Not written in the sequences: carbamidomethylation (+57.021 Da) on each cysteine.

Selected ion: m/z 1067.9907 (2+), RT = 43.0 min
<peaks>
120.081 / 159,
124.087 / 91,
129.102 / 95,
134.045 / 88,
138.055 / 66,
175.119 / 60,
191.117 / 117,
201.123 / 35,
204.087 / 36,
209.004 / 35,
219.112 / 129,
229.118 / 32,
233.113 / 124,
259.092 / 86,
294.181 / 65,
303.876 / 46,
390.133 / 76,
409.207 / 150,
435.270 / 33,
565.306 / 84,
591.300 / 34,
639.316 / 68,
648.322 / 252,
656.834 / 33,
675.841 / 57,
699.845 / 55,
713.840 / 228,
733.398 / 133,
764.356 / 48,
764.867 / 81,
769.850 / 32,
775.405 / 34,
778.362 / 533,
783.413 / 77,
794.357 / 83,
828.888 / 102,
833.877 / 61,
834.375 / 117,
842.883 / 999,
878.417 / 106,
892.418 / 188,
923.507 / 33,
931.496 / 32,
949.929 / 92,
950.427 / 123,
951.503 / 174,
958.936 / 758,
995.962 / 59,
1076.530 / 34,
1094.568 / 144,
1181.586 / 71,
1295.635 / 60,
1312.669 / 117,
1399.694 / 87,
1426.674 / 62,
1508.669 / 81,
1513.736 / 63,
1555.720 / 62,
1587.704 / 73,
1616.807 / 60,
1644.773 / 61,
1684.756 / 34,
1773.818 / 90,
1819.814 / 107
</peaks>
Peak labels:
134.045 y1 +D
233.113 y2 +V
1508.669 y13
1819.814 y16 +PVD
958.936 y17++ +P
219.112 b2 +FA
783.413 b7
951.503 b9 +PA
1312.669 b12 +PTY
656.834 b12++
1399.694 b13 +S
1513.736 b14 +N
1644.773 b15 +M
1773.818 b16 +E
949.929 y17-H2O++
950.427 y17-NH3++
1295.635 b12-NH3
648.322 b12-NH3++
878.417 b16-H2O++
191.117 a2
923.507 a9
294.181 internal PPV
390.133 internal MEE
409.207 internal PPVD
565.306 internal PPVDR
120.081 imm(F)
Peptide: FAPPVDRPAPTYSNMEEVD
How sure: 0.99
Mods: none
Molecular formula: C94H139N23O32S
Calculated mass: 2133.9677 Da
Intensity explained: 45%
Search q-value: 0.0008
Measured neutral mass: 2133.967 Da
Order taken from the database: F1-A2, P4-D6, P8-A9, P10-Y12

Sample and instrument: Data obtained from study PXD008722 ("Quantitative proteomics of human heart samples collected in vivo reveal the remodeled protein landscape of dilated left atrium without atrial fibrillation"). The biological material was derived from Homo sapiens. Peptides were generated by digestion with trypsin. Acquisition: HCD on Q Exactive.